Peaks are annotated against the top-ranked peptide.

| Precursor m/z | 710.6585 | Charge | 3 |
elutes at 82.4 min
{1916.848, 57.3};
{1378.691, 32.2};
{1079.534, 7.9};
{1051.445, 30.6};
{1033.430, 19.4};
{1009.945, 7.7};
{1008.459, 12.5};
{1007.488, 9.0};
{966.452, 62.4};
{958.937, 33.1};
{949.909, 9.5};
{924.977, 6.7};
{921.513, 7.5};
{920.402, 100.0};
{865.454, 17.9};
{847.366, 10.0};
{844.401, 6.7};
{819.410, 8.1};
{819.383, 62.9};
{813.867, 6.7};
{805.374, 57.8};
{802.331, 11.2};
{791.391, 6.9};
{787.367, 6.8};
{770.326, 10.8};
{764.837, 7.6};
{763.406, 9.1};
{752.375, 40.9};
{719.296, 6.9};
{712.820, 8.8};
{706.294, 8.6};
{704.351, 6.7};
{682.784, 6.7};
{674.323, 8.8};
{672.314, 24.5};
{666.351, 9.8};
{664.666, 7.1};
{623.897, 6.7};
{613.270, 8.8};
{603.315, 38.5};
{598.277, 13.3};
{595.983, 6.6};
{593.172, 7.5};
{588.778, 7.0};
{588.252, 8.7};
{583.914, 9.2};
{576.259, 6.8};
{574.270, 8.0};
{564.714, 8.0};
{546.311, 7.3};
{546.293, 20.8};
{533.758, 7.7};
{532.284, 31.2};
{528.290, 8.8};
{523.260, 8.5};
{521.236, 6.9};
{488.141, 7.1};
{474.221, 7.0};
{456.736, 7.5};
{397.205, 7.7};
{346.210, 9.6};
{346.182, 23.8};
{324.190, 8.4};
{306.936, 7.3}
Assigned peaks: 920.40 y9, 819.38 b7, 966.45 b8, 805.37 y8, 603.32 y6, 1051.45 y10, 672.31 b6, 346.18 y3, 546.29 y5, 1033.43 y10-H2O, 528.29 y5-H2O, 1079.53 b9, 791.39 a7, 787.37 y8-H2O
Plausible peptides:
  KDEADIFFLMDDSGSIGNR - 0.99
Modifications: none
Mass error: -9.3 ppm
Matched intensity: 45%
Cleavages seen: 9 of 18
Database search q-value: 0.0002
Protein match: VWFA domain-containing protein (A0A8C9XHF1)

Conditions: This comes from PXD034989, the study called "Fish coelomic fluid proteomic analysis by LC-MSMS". The protein sample was treated with trypsin for digestion. The mass spectrometer was timsTOF Pro.